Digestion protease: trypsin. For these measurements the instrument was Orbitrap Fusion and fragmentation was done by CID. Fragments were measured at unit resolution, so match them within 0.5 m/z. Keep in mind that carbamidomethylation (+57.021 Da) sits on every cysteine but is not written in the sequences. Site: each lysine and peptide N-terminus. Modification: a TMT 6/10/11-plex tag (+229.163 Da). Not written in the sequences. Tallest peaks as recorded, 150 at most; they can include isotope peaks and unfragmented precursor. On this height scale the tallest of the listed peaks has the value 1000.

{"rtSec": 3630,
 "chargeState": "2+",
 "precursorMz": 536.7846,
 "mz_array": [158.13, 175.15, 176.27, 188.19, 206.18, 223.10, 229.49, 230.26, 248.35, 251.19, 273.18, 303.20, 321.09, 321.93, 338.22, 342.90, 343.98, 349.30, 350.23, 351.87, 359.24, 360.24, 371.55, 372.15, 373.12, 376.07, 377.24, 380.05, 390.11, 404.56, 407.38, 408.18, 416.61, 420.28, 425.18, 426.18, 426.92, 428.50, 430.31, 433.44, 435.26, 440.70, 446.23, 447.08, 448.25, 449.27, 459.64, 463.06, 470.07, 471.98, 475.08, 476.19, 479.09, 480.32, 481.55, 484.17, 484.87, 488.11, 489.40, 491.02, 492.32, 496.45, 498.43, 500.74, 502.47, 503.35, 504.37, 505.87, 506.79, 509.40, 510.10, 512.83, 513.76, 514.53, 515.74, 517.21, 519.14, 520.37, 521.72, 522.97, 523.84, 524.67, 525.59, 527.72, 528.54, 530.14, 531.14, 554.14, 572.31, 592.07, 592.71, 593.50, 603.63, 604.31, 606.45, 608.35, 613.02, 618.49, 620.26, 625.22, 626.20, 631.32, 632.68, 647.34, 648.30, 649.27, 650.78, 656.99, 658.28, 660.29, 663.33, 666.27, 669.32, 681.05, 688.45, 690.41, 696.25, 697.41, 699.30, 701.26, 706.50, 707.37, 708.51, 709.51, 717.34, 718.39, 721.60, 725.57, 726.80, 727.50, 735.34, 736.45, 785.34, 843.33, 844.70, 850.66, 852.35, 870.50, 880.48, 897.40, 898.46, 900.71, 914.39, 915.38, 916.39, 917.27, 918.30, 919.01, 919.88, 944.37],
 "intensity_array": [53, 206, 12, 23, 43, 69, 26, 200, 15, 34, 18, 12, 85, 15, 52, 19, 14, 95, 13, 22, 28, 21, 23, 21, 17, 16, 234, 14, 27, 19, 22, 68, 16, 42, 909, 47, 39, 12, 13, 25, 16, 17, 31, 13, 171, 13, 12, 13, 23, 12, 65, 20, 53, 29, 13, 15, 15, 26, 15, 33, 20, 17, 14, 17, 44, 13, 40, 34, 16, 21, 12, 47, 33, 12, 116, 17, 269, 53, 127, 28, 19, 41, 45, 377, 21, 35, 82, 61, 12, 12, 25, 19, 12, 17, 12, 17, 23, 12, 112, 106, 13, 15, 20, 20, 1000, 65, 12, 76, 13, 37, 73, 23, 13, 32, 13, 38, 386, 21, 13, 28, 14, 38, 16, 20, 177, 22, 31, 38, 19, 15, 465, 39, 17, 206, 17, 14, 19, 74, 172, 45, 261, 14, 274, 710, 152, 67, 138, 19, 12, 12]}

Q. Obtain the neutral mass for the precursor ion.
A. Result 1071.555 Da; calc: (m/z − 1.00728) × 2.

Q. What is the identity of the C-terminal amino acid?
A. The residue is arginine (R).

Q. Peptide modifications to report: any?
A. No reportable modification.

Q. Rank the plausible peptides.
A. FAAESYR (confident, 99%)

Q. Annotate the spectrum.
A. 175.15 = y1, 338.22 = y2, 425.18 = y3, 554.14 = y4, 625.22 = y5, 696.25 = y6, 377.24 = b1, 448.25 = b2, 519.14 = b3, 648.30 = b4, 735.34 = b5, 898.46 = b6, 321.09 = y2-NH3, 408.18 = y3-NH3, 717.34 = b5-H2O, 880.48 = b6-H2O, 349.30 = a1, 420.28 = a2, 707.37 = a5, 527.72 = prec-H2O^2, 426.18 = y3 M+1, 449.27 = b2 M+1, 626.20 = y5 M+1, 649.27 = b4 M+1, 697.41 = y6 M+1, 718.39 = b5-H2O M+1, 736.45 = b5 M+1

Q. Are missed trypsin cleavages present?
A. No missed cleavages.

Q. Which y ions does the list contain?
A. y1, y2, y3, y4, y5 and y6.

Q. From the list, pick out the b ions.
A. b1, b2, b3, b4, b5 and b6.

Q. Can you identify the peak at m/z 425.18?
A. That peak, m/z 425.18, is y3: the last 3 residues (SYR), charge 1+.